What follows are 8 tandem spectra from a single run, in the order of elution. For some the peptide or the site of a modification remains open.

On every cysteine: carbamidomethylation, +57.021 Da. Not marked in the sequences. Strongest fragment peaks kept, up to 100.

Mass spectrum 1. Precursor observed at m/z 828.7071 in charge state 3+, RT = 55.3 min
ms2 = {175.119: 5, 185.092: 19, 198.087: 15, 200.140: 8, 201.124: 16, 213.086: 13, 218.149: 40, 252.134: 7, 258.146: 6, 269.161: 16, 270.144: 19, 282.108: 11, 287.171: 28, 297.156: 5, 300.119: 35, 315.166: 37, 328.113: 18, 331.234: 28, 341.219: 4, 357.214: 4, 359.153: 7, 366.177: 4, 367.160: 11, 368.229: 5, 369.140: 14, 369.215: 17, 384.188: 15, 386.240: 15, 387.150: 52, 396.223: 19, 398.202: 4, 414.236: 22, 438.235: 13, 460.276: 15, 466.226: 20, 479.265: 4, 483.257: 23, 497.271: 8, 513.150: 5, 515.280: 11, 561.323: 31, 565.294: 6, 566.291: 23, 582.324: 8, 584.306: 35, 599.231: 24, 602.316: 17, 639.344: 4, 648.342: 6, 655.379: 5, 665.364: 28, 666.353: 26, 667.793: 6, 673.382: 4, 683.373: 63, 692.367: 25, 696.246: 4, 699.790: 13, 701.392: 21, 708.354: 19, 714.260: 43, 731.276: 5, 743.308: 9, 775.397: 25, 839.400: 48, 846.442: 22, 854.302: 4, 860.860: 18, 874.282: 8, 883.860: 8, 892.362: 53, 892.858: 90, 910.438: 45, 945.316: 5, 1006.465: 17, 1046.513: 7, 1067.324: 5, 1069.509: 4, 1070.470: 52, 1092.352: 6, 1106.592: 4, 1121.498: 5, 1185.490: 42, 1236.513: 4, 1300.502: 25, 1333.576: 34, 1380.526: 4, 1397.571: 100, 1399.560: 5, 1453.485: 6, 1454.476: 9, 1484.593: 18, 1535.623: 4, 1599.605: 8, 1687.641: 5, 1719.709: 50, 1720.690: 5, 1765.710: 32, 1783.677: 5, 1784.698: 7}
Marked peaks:
* 218.15 = y2
* 331.23 = y3
* 460.28 = y4
* 561.32 = y5
* 708.35 = y6
* 839.40 = y7
* 910.44 = y8
* 1070.47 = y9
* 1185.49 = y10
* 1300.50 = y11
* 1397.57 = y12
* 1484.59 = y13
* 892.36 = y16++
* 315.17 = b4
* 414.24 = b5
* 515.28 = b6
* 602.32 = b7
* 701.39 = b8
* 200.14 = y2-H2O
* 201.12 = y2-NH3
* 775.40 = y7-CH4SO
* 846.44 = y8-CH4SO
* 1006.47 = y9-CH4SO
* 1121.50 = y10-CH4SO
* 1333.58 = y12-CH4SO
* 1380.53 = y12-NH3
* 1719.71 = y16-CH4SO
* 1765.71 = y16-H2O
* 883.86 = y16-NH3++
* 198.09 = b3-H2O
* 297.16 = b4-H2O
* 396.22 = b5-H2O
* 497.27 = b6-H2O
* 584.31 = b7-H2O
* 683.37 = b8-H2O
* 1069.51 = b12-H2O
* 287.17 = a4
* 386.24 = a5
* 673.38 = a8
* 185.09 = int. PS
* 213.09 = int. PD
* 258.15 = int. TGV
* 282.11 = int. PSD-H2O
* 300.12 = int. PSD
* 328.11 = int. PDD
* 357.21 = int. TGVV
* 387.15 = int. PSDS
* 599.23 = int. PSDSPD
* 892.86 = y16++ isotope
Proposed peptides:
  GTGVVTSVPSDSPDDCAMM[+15.9949]TELAK (prob. 0.50)
  GTGVVTSVPSDSPDDCAM[+15.9949]MTELAK (prob. 0.45)
Protein match: leucine--tRNA ligase (SMACR_08166, A0A8S8ZKG9)
Position in protein: 427-450

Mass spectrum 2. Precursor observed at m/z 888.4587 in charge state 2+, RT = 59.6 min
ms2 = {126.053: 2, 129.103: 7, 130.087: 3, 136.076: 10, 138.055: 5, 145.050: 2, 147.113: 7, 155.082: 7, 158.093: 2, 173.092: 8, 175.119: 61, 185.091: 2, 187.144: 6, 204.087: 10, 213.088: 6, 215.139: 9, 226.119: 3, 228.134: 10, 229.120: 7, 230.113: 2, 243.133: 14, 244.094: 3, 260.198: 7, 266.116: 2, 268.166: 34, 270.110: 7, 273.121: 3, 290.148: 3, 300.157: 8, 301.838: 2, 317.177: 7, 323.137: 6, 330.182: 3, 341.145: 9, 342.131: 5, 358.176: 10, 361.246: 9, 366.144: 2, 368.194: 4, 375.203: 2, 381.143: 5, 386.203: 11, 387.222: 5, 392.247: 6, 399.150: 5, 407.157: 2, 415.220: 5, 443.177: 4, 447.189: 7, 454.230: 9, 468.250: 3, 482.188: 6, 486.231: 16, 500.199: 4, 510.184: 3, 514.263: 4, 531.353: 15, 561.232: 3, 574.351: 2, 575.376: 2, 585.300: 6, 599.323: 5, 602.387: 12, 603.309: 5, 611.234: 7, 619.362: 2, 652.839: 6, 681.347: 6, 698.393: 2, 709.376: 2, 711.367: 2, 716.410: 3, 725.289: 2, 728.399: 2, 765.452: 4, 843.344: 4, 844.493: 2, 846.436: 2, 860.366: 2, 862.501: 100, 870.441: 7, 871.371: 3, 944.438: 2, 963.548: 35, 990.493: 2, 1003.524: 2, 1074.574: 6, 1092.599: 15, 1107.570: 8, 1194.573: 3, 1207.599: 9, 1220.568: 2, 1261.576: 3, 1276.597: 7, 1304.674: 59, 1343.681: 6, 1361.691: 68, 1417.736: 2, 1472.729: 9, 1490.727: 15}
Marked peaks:
* 147.11 = y1
* 260.20 = y2
* 361.25 = y3
* 531.35 = y5
* 602.39 = y6
* 765.45 = y7
* 862.50 = y8
* 963.55 = y9
* 1092.60 = y10
* 1207.60 = y11
* 1304.67 = y12
* 652.84 = y12++
* 1361.69 = y13
* 681.35 = y13++
* 1490.73 = y14
* 173.09 = b2
* 415.22 = b4
* 129.10 = y1-H2O
* 130.09 = y1-NH3
* 844.49 = y8-H2O
* 1074.57 = y10-H2O
* 1343.68 = y13-H2O
* 1472.73 = y14-H2O
* 155.08 = b2-H2O
* 268.17 = b3-H2O
* 454.23 = b5-H2O
* 387.22 = a4
* 185.09 = int. PD-CO
* 187.14 = int. TI-CO
* 213.09 = int. PD
* 215.14 = int. TI
* 243.13 = int. IE
* 270.11 = int. GPD
* 300.16 = int. IEG
* 342.13 = int. PDE
* 399.15 = int. EGPD
* 443.18 = int. PDET
* 603.31 = int. PYAGLT
* 136.08 = imm. Y
Proposed peptides:
  ATIEGPDETPYAGLTLK (prob. 0.99)
Modifications: none
Monoisotopic mass: 1774.8989 Da
Precursor error: +2.2 ppm
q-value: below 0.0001
Protein match: Ubiquitin-conjugating enzyme E2 2 (SMACR_01614, A0A8S9A2B1)
Position in protein: 57-73
Order not fixed by the main ion series: A1-T2, G13-L14

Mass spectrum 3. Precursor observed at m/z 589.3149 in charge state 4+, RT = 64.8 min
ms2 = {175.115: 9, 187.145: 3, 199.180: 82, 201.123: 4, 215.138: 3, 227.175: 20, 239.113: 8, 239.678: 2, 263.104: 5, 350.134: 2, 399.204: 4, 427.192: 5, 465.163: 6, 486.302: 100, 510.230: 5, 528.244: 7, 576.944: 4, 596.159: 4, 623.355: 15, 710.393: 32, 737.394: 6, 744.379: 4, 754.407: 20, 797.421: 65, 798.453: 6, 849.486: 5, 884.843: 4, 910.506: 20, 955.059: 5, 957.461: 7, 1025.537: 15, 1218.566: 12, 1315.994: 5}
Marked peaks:
* 486.30 = y4
* 623.36 = y5
* 710.39 = y6
* 797.42 = y7
* 910.51 = y8
* 1025.54 = y9
* 744.38 = y13++
* 227.18 = b2
* 754.41 = b7
* 849.49 = b8-H2O
* 199.18 = a2
* 187.15 = int. TL-CO
* 201.12 = int. LS
* 215.14 = int. TL
* 239.11 = int. TH
* 263.10 = int. DF
* 350.13 = int. SDF
* 427.19 = int. STTH
* 465.16 = int. SDFD
Proposed peptides:
  LLSTTHTLLSDFDLSSHPLTR (prob. 0.90)
Modifications: none
Monoisotopic mass: 2353.2278 Da
Precursor error: +1.2 ppm
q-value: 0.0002
Protein match: Phytanoyl-CoA dioxygenase (SMACR_04372, A0A8S8ZDE0)
Position in protein: 38-58
Order not fixed by the main ion series: S3-T7, L9-F12, P18-R21

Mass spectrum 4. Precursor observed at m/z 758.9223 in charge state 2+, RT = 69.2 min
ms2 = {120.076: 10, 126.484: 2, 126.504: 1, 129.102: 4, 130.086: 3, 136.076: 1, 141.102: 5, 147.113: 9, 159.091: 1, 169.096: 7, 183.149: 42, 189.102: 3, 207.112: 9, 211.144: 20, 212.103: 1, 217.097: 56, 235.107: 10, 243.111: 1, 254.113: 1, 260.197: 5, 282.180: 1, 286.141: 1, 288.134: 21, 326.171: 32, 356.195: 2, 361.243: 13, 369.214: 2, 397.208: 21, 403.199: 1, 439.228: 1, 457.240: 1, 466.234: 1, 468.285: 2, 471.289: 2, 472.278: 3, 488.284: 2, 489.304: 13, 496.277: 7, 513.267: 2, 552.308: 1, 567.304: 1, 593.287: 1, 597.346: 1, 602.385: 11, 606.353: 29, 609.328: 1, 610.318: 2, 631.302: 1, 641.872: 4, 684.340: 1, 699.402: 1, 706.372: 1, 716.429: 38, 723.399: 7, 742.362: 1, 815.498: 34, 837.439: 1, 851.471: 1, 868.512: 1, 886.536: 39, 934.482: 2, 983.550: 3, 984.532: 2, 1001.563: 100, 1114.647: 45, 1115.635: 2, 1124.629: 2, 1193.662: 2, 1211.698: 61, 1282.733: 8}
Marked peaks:
* 147.11 = y1
* 260.20 = y2
* 361.24 = y3
* 489.30 = y4
* 602.39 = y5
* 716.43 = y6
* 815.50 = y7
* 886.54 = y8
* 1001.56 = y9
* 1114.65 = y10
* 1211.70 = y11
* 606.35 = y11++
* 1282.73 = y12
* 641.87 = y12++
* 235.11 = b2
* 403.20 = b4
* 631.30 = b6
* 129.10 = y1-H2O
* 130.09 = y1-NH3
* 471.29 = y4-H2O
* 472.28 = y4-NH3
* 699.40 = y6-NH3
* 983.55 = y9-H2O
* 984.53 = y9-NH3
* 597.35 = y11-H2O++
* 217.10 = b2-H2O
* 288.13 = b3-H2O
* 684.34 = b7-H2O
* 207.11 = a2
* 141.10 = int. AP-CO
* 169.10 = int. AP
* 183.15 = int. PL-CO
* 211.14 = int. PL
* 282.18 = int. APL
* 286.14 = int. DAV
* 326.17 = int. PLD
* 356.20 = int. NLQ
* 369.21 = int. SAPL
* 397.21 = int. APLD
* 457.24 = int. NLQT
* 496.28 = int. PLDAV
* 610.32 = int. PLDAVN
Proposed peptides:
  FSAPLDAVNLQTLK (prob. 0.99)
Modifications: none
Monoisotopic mass: 1515.8297 Da
Precursor error: +0.2 ppm
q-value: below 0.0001
Protein match: Uncharacterized protein (SMACR_06077, A0A8S8ZRW3)
Position in protein: 14-27
Order not fixed by the main ion series: F1-S2

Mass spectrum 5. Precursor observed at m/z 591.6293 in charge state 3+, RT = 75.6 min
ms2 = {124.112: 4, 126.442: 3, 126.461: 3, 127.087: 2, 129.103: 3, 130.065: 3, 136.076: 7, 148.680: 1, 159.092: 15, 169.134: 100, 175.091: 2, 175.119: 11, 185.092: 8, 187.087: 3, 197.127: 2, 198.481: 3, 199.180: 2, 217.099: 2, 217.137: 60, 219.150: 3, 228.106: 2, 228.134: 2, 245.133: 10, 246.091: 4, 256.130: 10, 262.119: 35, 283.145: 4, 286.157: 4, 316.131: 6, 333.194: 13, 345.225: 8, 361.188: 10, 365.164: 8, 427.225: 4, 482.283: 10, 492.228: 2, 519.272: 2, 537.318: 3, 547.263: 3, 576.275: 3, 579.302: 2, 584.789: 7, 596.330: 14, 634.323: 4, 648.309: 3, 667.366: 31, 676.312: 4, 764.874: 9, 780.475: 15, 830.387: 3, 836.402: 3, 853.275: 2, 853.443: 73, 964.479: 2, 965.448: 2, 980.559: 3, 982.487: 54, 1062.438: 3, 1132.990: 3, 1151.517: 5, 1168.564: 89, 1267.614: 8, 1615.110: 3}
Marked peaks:
* 175.12 = y1
* 345.23 = y3
* 482.28 = y4
* 596.33 = y5
* 667.37 = y6
* 853.44 = y7
* 427.23 = y7++
* 982.49 = y8
* 1168.56 = y9
* 584.79 = y9++
* 634.32 = y10++
* 764.87 = y13++
* 830.39 = y14++
* 245.13 = b2
* 579.30 = y5-NH3
* 964.48 = y8-H2O
* 965.45 = y8-NH3
* 576.28 = y9-NH3++
* 217.14 = a2
* 246.09 = int. MGG
* 262.12 = int. GGF
* 286.16 = int. VW
* 316.13 = int. WE
* 361.19 = int. GGFV
* 159.09 = imm. W
Proposed peptides:
  LMGGFVWEWANHGLR (prob. 0.99)
Modifications: none
Monoisotopic mass: 1771.8617 Da
Precursor error: +2.5 ppm
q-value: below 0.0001
Protein match: beta-galactosidase (SMACR_06980, A0A8S8ZLJ7)
Position in protein: 538-552
Order not fixed by the main ion series: G3-F5, G13-L14

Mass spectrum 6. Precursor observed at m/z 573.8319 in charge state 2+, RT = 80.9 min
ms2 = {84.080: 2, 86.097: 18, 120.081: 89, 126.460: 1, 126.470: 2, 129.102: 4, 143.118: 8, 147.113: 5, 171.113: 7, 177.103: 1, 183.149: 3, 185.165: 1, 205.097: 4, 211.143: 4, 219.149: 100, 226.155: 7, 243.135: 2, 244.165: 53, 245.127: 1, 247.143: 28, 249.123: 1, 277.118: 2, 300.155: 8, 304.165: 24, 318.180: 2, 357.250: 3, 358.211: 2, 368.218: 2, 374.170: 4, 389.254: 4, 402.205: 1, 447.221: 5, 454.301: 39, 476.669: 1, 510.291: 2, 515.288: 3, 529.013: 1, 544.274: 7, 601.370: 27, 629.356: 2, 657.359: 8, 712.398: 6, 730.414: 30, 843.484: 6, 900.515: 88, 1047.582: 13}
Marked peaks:
* 147.11 = y1
* 244.17 = y2
* 357.25 = y3
* 454.30 = y4
* 601.37 = y5
* 730.41 = y6
* 900.52 = y8
* 1047.58 = y9
* 247.14 = b2
* 304.17 = b3
* 129.10 = y1-H2O
* 226.16 = y2-H2O
* 712.40 = y6-H2O
* 515.29 = y9-H2O++
* 219.15 = a2
* 143.12 = int. GI-CO
* 171.11 = int. GI
* 177.10 = int. FG-CO
* 183.15 = int. PL-CO
* 205.10 = int. FG
* 211.14 = int. PL
* 243.14 = int. IE
* 245.13 = int. FP
* 249.12 = int. EF-CO
* 277.12 = int. EF
* 300.16 = int. GIE
* 318.18 = int. FGI
* 358.21 = int. FPL
* 374.17 = int. EFP
* 447.22 = int. FGIE
* 84.08 = imm. K-NH3
* 86.10 = imm. L/I
* 120.08 = imm. F
Proposed peptides:
  VFGIEFPLPK (prob. 0.99)
Modifications: none
Monoisotopic mass: 1145.6485 Da
Precursor error: +0.7 ppm
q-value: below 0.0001
Protein match: Aminopeptidase (SMACR_00380, A0A8S8ZP02)
Position in protein: 356-365
Order not fixed by the main ion series: none

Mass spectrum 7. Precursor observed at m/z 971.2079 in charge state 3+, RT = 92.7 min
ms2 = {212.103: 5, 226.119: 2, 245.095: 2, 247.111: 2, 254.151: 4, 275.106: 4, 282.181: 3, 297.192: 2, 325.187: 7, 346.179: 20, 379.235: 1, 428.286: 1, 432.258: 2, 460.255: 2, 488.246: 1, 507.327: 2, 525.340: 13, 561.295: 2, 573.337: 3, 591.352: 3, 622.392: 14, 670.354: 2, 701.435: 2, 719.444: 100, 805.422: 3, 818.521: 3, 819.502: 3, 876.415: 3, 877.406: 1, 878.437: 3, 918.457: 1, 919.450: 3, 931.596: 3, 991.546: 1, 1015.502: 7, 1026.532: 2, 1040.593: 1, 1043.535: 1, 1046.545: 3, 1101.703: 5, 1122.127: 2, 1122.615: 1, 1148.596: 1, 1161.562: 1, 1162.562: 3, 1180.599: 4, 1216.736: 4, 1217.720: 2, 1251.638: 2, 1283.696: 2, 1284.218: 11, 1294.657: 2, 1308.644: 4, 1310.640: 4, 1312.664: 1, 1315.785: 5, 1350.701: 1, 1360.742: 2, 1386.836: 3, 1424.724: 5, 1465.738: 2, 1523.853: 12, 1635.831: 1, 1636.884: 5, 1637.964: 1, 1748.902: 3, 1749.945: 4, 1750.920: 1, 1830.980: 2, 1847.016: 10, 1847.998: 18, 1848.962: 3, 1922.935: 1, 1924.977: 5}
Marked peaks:
* 428.29 = y4
* 525.34 = y5
* 622.39 = y6
* 719.44 = y7
* 818.52 = y8
* 931.60 = y9
* 1101.70 = y11
* 1216.74 = y12
* 1315.79 = y13
* 1386.84 = y14
* 346.18 = b3
* 670.35 = b6
* 1162.56 = b11
* 282.18 = b3-CH4SO
* 379.24 = b4-CH4SO
* 212.10 = int. PN
* 245.10 = int. M[+15.9949]P
* 247.11 = int. VM[+15.9949]
* 325.19 = int. PNI
* 460.26 = int. PPPPA
* 488.25 = int. PNIY
* 573.34 = int. PPPPAL
Proposed peptides:
  VVM[+15.9949]PNIYASNGLIHAVDGILVPPPPALK (prob. 0.90)
Modifications: oxidation on M3
Monoisotopic mass: 2910.6041 Da
Precursor error: -0.8 ppm
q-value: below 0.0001
Protein match: FAS1 domain-containing protein (SMACR_01367, A0A8S8ZUV7)
Position in protein: 298-325
Order not fixed by the main ion series: V1-M3, P4-I6, Y7-G11, L12-H14, G18-I19, P25-K28

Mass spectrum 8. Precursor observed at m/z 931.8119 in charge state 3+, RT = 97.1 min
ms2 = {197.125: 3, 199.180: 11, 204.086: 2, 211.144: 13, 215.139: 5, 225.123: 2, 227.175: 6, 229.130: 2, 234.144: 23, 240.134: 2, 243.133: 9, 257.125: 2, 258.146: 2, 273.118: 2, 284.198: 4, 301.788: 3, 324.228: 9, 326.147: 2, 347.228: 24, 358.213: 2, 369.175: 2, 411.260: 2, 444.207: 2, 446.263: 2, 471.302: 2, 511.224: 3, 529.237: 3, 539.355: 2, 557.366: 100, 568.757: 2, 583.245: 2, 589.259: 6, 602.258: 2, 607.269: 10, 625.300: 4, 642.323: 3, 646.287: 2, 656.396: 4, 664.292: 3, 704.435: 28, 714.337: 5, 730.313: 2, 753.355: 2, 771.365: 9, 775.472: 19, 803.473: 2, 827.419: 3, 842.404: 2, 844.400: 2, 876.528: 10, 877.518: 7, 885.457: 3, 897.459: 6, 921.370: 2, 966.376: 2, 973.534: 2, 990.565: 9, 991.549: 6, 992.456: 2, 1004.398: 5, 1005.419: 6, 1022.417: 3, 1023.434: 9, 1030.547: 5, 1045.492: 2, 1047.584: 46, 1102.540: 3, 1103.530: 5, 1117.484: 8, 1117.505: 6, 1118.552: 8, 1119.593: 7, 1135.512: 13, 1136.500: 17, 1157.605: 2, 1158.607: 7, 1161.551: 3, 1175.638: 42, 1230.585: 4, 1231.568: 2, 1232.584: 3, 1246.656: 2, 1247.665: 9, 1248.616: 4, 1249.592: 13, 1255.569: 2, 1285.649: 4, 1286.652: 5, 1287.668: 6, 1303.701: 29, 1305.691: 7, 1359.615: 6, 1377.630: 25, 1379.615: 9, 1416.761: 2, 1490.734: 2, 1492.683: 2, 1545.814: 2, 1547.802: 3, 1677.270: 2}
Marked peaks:
* 234.14 = y2
* 347.23 = y3
* 557.37 = y5
* 704.44 = y6
* 775.47 = y7
* 876.53 = y8
* 990.57 = y9
* 1047.58 = y10
* 1175.64 = y12
* 1246.66 = y13
* 1303.70 = y14
* 1416.76 = y15
* 1545.81 = y16
* 258.15 = b3
* 444.21 = b5
* 607.27 = b6
* 664.29 = b7
* 921.37 = b9
* 1022.42 = b10
* 1135.51 = b11
* 1248.62 = b12
* 1377.63 = b13
* 1490.73 = b14
* 539.36 = y5-H2O
* 973.53 = y9-NH3
* 1030.55 = y10-NH3
* 1158.61 = y12-NH3
* 1286.65 = y14-NH3
* 240.13 = b3-H2O
* 369.18 = b4-H2O
* 589.26 = b6-H2O
* 646.29 = b7-H2O
* 1004.40 = b10-H2O
* 1117.51 = b11-H2O
* 1230.59 = b12-H2O
* 1359.62 = b13-H2O
* 199.18 = int. LL-CO
* 211.14 = int. PI
* 215.14 = int. TL
* 225.12 = int. LE-H2O
* 227.18 = int. LL
* 243.13 = int. LE
* 257.13 = int. GAGA
* 273.12 = int. GNT
* 324.23 = int. PIL
* 358.21 = int. FPI
* 411.26 = int. PILS
Proposed peptides:
  VASEGYGPCTLLEIGAGAGNTAFPILSK (prob. 0.99)
Modifications: only the fixed ones
Monoisotopic mass: 2792.4055 Da
Precursor error: +3.0 ppm
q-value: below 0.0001
Protein match: tRNA N(3)-methylcytidine methyltransferase (SMACR_08355, A0A8S8ZM96)
Position in protein: 163-190
Order not fixed by the main ion series: V1-S3, E4-G5, P8-C9, G17-A18, P24-I25, S27-K28

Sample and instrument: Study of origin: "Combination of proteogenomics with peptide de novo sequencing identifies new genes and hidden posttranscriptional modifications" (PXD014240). The sample was taken from Sordaria macrospora. Mycelium ground in liquid nitrogen, buffer extraction, ethanol precipitation, trypsin or GluC digestion; fractionated peptides on Ultimate 3000 nanoLC with Q Exactive HF, or unfractionated on Orbitrap Fusion Lumos for label-free quantification and PRM; PEAKS searches. Recorded for this sample: strain: R19027 (wild type); genotype: wild type; genome: PRJNA391581; material: mycelium; time: 7 days; medium: BMM liquid medium; method: trypsin digestion, pH 8. Protein digestion was performed with trypsin.